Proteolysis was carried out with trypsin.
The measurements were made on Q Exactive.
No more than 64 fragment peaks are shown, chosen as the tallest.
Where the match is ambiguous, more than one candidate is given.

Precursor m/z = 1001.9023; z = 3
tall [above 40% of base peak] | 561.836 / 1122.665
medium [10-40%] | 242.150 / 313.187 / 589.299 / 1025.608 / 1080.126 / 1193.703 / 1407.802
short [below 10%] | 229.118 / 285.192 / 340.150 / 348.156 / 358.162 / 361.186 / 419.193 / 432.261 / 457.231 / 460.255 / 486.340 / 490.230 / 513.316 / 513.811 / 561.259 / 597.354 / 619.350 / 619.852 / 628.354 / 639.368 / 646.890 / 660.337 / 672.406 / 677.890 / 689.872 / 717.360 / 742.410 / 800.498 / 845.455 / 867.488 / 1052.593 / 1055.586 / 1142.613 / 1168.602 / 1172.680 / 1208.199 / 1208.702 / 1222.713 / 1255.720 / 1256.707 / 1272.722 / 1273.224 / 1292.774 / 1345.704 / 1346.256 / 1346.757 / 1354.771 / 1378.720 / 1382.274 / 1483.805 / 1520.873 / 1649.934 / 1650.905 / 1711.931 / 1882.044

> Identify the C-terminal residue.
Arginine (R).

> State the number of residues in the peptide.
Number of residues: 29.

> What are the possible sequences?
AAVAFEAGKPLSIVELDVAPPQKGEVLVR (99%)

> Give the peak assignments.
486.340  y4
672.406  y6
800.498  y7
1025.608  y9
513.316  y9^2
1122.665  y10
561.836  y10^2
1193.703  y11
597.354  y11^2
1292.774  y12
646.890  y12^2
1407.802  y13
1520.873  y14
1649.934  y15
1080.126  y20^2
1172.680  y22^2
1208.199  y23^2
1272.722  y24^2
1346.256  y25^2
242.150  b3
313.187  b4
460.255  b5
589.299  b6
660.337  b7
717.360  b8
845.455  b9
1055.586  b11
1142.613  b12
1255.720  b13
628.354  b13^2
1354.771  b14
677.890  b14^2
1483.805  b15
742.410  b15^2
1711.931  b17
1882.044  b19
619.350  b13-H2O^2
619.852  b13-NH3^2
285.192  a4
432.261  a5
229.118  int VE
340.150  int ELD-H2O
348.156  int AFE
358.162  int ELD
419.193  int AFEA
457.231  int VELD
639.368  int PLSIVE
1208.702  y23^2+i
1273.224  y24^2+i
1346.757  y25^2+i

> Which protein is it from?
S-(hydroxymethyl)glutathione dehydrogenase (MXAN_7094, Q1CWL6), residues 5 to 33.